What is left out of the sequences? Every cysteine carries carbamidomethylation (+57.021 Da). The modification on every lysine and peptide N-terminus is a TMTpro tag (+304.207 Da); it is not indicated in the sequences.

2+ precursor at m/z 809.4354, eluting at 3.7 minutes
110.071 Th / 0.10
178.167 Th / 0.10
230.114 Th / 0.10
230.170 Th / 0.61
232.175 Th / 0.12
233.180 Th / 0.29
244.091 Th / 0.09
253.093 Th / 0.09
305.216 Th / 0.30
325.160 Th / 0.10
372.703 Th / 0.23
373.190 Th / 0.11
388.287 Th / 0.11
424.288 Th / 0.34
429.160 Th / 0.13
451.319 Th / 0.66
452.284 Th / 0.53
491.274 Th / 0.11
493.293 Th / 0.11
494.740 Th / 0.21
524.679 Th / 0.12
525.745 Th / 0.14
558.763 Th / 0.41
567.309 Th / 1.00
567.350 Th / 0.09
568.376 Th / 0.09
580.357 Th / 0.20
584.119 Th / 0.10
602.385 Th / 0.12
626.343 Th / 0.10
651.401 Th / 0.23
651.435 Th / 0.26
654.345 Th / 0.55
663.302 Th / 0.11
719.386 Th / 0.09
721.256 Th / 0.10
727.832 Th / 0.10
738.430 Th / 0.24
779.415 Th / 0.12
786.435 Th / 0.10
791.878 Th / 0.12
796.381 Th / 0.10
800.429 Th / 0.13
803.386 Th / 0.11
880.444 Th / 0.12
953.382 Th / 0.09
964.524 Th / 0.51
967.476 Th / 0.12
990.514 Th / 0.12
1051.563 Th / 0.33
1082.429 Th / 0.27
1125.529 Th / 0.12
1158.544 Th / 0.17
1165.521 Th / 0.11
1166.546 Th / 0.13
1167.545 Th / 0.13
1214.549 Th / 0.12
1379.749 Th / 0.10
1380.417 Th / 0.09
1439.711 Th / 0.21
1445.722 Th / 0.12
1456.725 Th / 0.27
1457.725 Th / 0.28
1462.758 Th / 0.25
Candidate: FDSPESAEK
Confidence: almost certain
Modifications: only the fixed ones | Calculated monoisotopic mass: 1616.8543 Da | Error: +1.2 ppm | Intensity explained: 44% | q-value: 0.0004 | Source protein: Myelin expression factor 2 (MYEF2, Q9P2K5) | Location: 569-577 | Residues whose order the peaks leave open: P4-E5
Identified fragments:
110.071 Th / 0.10 none
178.167 Th / 0.10 none
230.114 Th / 0.10 none
230.170 Th / 0.61 none
232.175 Th / 0.12 none
233.180 Th / 0.29 none
244.091 Th / 0.09 none
253.093 Th / 0.09 none
305.216 Th / 0.30 tag ion
325.160 Th / 0.10 none
372.703 Th / 0.23 none
373.190 Th / 0.11 none
388.287 Th / 0.11 none
424.288 Th / 0.34 a1
429.160 Th / 0.13 internal-DSPE
451.319 Th / 0.66 y1
452.284 Th / 0.53 b1
491.274 Th / 0.11 none
493.293 Th / 0.11 none
494.740 Th / 0.21 none
524.679 Th / 0.12 none
525.745 Th / 0.14 none
558.763 Th / 0.41 none
567.309 Th / 1.00 b2
567.350 Th / 0.09 none
568.376 Th / 0.09 none
580.357 Th / 0.20 y2
584.119 Th / 0.10 none
602.385 Th / 0.12 none
626.343 Th / 0.10 a3
651.401 Th / 0.23 y3
651.435 Th / 0.26 none
654.345 Th / 0.55 b3
663.302 Th / 0.11 none
719.386 Th / 0.09 none
721.256 Th / 0.10 none
727.832 Th / 0.10 none
738.430 Th / 0.24 y4
779.415 Th / 0.12 none
786.435 Th / 0.10 none
791.878 Th / 0.12 none
796.381 Th / 0.10 none
800.429 Th / 0.13 precursor-H2O^2+
803.386 Th / 0.11 none
880.444 Th / 0.12 b5
953.382 Th / 0.09 none
964.524 Th / 0.51 y6
967.476 Th / 0.12 b6
990.514 Th / 0.12 none
1051.563 Th / 0.33 y7
1082.429 Th / 0.27 none
1125.529 Th / 0.12 none
1158.544 Th / 0.17 none
1165.521 Th / 0.11 none
1166.546 Th / 0.13 none
1167.545 Th / 0.13 b8
1214.549 Th / 0.12 none
1379.749 Th / 0.10 none
1380.417 Th / 0.09 none
1439.711 Th / 0.21 none
1445.722 Th / 0.12 none
1456.725 Th / 0.27 none
1457.725 Th / 0.28 none
1462.758 Th / 0.25 none

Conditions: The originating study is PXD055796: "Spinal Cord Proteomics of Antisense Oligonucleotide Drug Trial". Sample from Homo sapiens. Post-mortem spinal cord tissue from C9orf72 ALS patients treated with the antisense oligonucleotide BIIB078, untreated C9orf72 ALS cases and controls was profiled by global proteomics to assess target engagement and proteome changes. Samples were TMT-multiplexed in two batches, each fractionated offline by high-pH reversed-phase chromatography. Proteins were digested with trypsin. For these measurements the instrument was Orbitrap Astral and fragmentation was done by HCD.